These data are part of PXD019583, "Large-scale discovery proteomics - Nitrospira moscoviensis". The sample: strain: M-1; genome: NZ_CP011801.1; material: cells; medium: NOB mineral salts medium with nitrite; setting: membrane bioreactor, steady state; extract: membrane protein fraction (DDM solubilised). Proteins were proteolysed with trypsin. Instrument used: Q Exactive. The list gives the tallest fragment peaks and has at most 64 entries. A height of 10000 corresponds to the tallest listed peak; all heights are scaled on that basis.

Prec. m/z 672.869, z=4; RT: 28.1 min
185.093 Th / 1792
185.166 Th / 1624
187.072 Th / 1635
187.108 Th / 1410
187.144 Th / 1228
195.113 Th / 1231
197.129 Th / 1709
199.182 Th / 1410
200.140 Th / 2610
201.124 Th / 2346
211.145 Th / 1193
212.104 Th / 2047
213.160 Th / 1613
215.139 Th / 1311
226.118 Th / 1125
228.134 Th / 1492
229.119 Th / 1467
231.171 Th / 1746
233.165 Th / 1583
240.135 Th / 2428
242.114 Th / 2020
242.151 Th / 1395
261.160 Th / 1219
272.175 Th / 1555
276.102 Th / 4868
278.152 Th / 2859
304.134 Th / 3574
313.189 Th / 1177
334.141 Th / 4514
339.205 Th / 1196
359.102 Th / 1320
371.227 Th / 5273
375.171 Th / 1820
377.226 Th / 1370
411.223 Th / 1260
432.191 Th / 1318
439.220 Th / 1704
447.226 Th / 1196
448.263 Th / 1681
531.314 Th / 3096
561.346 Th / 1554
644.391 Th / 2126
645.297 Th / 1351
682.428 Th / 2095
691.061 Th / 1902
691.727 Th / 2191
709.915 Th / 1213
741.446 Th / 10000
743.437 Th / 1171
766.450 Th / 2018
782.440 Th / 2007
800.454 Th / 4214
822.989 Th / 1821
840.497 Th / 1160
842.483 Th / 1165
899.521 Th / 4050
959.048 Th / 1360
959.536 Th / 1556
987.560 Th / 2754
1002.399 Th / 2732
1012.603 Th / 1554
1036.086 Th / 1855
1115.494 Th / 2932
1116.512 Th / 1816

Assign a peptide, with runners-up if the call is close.
- GVM[Oxidation]QVSPGSNALIIRETETKLAVMK (0.99)

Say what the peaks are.
- 304.134: b(3)
- 278.152: y(2)
- 987.560: y(18) 2+
- 240.135: b(3)-CH4SO
- 766.450: y(13) 2+
- 691.061: y(19) 3+
- 1036.086: y(19) 2+
- 822.989: y(14) 2+
- 448.263: y(4)
- 561.346: y(5)
- 377.226: y(3)
- 959.048: y(17) 2+
- 432.191: b(4)
- 709.915: y(12) 2+

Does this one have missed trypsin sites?
The enzyme failed to cut after R15 and K20, giving a count of 2.